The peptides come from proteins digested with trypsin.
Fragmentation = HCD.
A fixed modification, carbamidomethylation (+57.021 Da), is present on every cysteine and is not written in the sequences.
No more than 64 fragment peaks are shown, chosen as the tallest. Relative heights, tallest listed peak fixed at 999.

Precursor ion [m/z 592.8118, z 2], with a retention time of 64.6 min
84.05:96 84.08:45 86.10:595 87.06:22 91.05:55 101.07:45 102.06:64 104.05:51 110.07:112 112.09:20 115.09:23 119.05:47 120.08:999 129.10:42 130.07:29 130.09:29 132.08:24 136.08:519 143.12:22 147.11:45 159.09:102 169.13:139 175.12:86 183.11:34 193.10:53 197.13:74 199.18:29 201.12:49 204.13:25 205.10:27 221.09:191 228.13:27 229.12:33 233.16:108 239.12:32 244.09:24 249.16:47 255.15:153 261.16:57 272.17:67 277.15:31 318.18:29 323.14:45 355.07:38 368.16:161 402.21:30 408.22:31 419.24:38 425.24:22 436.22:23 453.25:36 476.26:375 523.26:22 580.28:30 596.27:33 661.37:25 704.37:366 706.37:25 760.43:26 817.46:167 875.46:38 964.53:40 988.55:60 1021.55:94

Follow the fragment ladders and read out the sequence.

The 2+ precursor at m/z 592.8118 corresponds to a neutral mass of 1183.609 Da.

Start at 19.018 (water plus a proton) and follow the y series from the C-terminus:
y1 175.12: +156.10 = R
y2 272.17: +97.05 = P
y3 419.24: +147.07 = F
y4 476.26: +57.02 = G
y6 704.37: +228.11 = a gap consistent with D + L/I, or E + V, or M + P
y7 817.46: +113.09 = L/I
y8 964.53: +147.07 = F
y9 1021.55: +57.02 = G
From: last y ion; to: whole peptide (MH+); difference: 163.07 = Y

b series from the N-terminal end, starting value H+ (1.007):
b2 221.09: +220.08 = a gap consistent with G + Y
b3 368.16: +147.07 = F

The steps fix YGFL{228.11}GFPR, where a mass stands for residues that they leave open. I and L are not distinguished.

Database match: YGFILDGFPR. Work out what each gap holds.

The gap of 228.11 is LD, calculated 228.111.
The whole peptide comes to 1183.603 Da, against 1183.609 measured.

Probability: 0.99
Annotated peaks:
- 86.10: immonium L/I
- 112.09: immonium R-NH3
- 120.08: immonium F
- 136.08: immonium Y
- 175.12: y1
- 193.10: a2
- 201.12: int(LD-CO)
- 205.10: int(GF)
- 221.09: b2
- 229.12: int(LD)
- 233.16: int(FI-CO)
- 255.15: y2-NH3
- 261.16: int(FI)
- 272.17: y2
- 318.18: int(GFI)
- 368.16: b3
- 402.21: y3-NH3
- 419.24: y3
- 476.26: y4
- 704.37: y6
- 817.46: y7
- 964.53: y8
- 1021.55: y9